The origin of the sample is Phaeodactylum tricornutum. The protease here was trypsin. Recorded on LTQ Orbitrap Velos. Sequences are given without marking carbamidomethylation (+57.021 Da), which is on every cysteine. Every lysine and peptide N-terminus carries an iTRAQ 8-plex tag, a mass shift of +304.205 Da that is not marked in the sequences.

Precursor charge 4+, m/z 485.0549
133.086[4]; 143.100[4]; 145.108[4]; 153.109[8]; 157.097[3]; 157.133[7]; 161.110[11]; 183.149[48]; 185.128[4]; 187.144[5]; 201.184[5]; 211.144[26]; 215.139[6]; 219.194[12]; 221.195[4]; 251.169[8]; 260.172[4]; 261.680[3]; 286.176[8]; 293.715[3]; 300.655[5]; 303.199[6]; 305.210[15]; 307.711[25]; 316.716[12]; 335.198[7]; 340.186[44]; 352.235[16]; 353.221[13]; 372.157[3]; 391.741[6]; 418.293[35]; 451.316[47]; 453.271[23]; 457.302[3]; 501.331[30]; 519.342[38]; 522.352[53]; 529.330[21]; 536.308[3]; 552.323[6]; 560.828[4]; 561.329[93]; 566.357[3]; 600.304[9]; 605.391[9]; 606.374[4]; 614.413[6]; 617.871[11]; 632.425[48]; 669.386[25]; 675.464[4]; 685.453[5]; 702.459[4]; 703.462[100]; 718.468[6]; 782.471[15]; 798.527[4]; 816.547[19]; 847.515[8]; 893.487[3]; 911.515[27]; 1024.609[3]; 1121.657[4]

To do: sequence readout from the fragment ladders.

Precursor: m/z 485.0549; charge: 4+; neutral mass: 1936.190 Da.

y-ion series, C-terminus onward, starting at 19.018 (water plus a proton):
y1 451.316: +432.298 = K(+304.21)
y2 522.352: +71.036 = A
y3 669.386: +147.034 = M(+15.99)
y4 782.471: +113.085 = L/I
y5 911.515: +129.044 = E
y7 1121.657: +210.142 = a gap that could be L/I + P
Subtracting the last y ion from MH+: 815.54 = unidentified residues

Reading from the N-terminal end, the b series starts at a proton (1.007):
b1 418.293: +417.286 = L/I with the terminal +304.21
b2 519.342: +101.049 = T
b3 632.425: +113.083 = L/I
b4 703.462: +71.037 = A
b5 816.547: +113.085 = L/I

Reading, N- to C-terminus: LTLAL{210.142}ELM(+15.99)AK (unresolved stretches are given as masses). L stands for leucine or isoleucine, which have the same mass.

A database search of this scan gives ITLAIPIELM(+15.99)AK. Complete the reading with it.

PI accounts for the 210.142 gap (calc. 210.137).
The whole peptide comes to 1936.189 Da, against 1936.190 measured.

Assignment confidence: very strong, 99%
Fragment annotation:
157.13 int. LA-CO
183.15 int. IP-CO
185.13 int. LA
187.14 int. TL-CO
211.14 int. IP
215.14 int. TL
261.68 y2^2
286.18 int. TLA
303.20 y3-CH4SO^2
305.21 cleaved tag
335.20 y3^2
340.19 int. PIE
391.74 y4^2
418.29 b1
451.32 y1
453.27 int. IPIE
501.33 b2-H2O
519.34 b2
522.35 y2
529.33 y7-CH4SO^2
552.32 y7-H2O^2
561.33 y7^2
600.30 int. PIELM(+15.99)
605.39 y3-CH4SO
614.41 b3-H2O
617.87 y8^2
632.43 b3
669.39 y3
675.46 a4
685.45 b4-H2O
703.46 b4
718.47 y4-CH4SO
782.47 y4
798.53 b5-H2O
816.55 b5
847.52 y5-CH4SO
911.52 y5
1121.66 y7